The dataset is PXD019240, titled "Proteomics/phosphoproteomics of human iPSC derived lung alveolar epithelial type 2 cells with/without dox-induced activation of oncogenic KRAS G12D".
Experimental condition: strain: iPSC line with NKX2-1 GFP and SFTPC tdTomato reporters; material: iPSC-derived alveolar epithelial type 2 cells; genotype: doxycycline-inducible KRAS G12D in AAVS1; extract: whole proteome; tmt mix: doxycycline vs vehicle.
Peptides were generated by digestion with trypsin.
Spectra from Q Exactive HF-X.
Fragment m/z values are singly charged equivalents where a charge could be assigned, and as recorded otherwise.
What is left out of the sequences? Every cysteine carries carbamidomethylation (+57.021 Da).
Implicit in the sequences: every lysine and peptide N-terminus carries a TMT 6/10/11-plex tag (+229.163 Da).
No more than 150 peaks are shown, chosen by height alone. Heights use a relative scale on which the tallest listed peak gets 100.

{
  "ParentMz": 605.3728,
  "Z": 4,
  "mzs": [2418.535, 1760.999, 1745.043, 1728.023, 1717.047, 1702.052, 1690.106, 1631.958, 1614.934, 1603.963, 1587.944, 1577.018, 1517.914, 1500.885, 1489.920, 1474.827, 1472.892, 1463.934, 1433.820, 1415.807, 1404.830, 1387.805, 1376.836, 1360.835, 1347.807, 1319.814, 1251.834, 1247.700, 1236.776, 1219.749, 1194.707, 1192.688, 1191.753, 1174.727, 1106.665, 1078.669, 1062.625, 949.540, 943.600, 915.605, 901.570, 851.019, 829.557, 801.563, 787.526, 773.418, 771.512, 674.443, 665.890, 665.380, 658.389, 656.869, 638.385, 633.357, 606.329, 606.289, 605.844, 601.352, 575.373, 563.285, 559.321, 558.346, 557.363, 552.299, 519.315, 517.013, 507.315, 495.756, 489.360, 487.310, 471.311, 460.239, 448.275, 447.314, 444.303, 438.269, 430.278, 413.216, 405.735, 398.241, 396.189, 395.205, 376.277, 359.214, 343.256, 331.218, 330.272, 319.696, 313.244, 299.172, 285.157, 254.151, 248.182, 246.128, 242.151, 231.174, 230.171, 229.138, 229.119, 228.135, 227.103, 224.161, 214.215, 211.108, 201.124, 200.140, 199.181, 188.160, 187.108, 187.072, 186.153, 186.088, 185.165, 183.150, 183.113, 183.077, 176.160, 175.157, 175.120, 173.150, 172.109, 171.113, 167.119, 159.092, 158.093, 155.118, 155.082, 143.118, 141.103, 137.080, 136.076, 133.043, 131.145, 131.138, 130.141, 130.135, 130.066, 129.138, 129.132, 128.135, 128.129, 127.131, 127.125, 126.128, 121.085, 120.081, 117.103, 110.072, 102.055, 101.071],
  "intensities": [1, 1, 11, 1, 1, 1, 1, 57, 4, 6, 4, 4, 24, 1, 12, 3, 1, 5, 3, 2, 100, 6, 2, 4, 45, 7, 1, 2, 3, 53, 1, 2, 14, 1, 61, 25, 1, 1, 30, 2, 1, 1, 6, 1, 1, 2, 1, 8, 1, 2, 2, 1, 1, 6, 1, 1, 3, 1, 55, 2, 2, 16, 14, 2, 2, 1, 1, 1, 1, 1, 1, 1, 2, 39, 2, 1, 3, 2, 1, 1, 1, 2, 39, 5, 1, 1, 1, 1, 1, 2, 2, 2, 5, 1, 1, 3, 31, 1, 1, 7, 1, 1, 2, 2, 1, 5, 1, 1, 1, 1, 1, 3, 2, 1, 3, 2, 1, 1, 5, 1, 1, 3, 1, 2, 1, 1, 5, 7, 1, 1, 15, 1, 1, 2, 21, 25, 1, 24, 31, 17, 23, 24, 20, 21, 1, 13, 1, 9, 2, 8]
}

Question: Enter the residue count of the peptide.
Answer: 15 residues.

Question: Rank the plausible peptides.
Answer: EIKNYIQGINLVQAK
Conf.: high

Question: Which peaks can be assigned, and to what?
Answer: [(376.277, "y_1 +K"), (447.314, "y_2 +A"), (224.161, "y_2(2+)"), (575.373, "y_3 +Q"), (674.443, "y_4 +V"), (787.526, "y_5 +L"), (901.570, "y_6 +N"), (359.214, "b_1 +E"), (829.557, "b_3 +IK"), (943.600, "b_4 +N"), (1106.665, "b_5 +Y"), (1219.749, "b_6 +I"), (1347.807, "b_7 +Q"), (1404.830, "b_8 +G"), (1517.914, "b_9 +I"), (1631.958, "b_10 +N"), (1745.043, "b_11 +L"), (557.363, "y_3-18"), (558.346, "y_3-17"), (665.890, "b_7-17(2+)"), (1387.805, "b_8-17"), (1500.885, "b_9-17"), (1614.934, "b_10-17"), (1728.023, "b_11-17"), (331.218, "a_1"), (444.303, "a_2"), (801.563, "a_3"), (915.605, "a_4"), (1078.669, "a_5"), (1191.753, "a_6"), (1319.814, "a_7"), (1376.836, "a_8"), (1489.920, "a_9"), (1603.963, "a_10"), (1717.047, "a_11"), (143.118, "int GI-28"), (158.093, "int QG-28"), (171.113, "int GI"), (186.088, "int QG"), (200.140, "int IN-28"), (228.135, "int IN"), (242.151, "int IQ"), (285.157, "int GIN"), (299.172, "int IQG"), (398.241, "int GINL"), (413.216, "int QGIN"), (101.071, "immonium Q"), (102.055, "immonium E"), (136.076, "immonium Y"), (230.171, "intact tag"), (126.128, "tag reporter"), (127.125, "tag reporter"), (127.131, "tag reporter"), (128.129, "tag reporter"), (128.135, "tag reporter"), (129.132, "tag reporter"), (129.138, "tag reporter"), (130.135, "tag reporter"), (130.141, "tag reporter"), (131.138, "tag reporter"), (131.145, "tag reporter"), (137.080, "immonium Y+i"), (229.138, "int IN+i"), (231.174, "intact tag+i")]

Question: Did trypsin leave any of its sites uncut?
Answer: Yes, 1: after K3.